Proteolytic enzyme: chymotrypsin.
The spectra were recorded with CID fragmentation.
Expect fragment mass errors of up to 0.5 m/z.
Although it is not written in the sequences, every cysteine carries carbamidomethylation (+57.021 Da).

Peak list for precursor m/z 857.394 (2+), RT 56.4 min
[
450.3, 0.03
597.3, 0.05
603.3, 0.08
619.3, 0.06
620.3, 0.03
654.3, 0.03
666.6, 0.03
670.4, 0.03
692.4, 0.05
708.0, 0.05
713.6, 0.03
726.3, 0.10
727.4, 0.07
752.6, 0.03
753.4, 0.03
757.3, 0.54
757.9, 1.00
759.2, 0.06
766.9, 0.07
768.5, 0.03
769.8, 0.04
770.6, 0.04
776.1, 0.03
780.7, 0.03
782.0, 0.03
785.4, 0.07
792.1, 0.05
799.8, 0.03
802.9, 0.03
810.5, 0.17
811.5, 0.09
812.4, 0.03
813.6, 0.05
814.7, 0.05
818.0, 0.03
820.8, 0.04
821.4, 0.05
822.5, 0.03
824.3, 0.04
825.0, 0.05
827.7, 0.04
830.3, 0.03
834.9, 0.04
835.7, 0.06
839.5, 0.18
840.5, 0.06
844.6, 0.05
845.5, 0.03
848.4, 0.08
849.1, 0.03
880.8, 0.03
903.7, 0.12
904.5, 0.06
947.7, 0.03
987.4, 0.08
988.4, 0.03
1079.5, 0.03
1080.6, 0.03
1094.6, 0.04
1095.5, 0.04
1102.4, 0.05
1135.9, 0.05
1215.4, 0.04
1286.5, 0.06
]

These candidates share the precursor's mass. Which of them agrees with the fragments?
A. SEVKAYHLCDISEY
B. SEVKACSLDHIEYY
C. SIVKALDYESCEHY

C, peptide SIVKALDYESCEHY. b and y ions with a match: 2 for A, 3 for B and 10 for C.

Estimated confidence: very high, 99%
Fragment assignments: 757.3 = y12^2, 824.3 = y6, 987.4 = y7, 988.4 = y7 iso1, 1102.4 = y8, 1215.4 = y9, 1286.5 = y10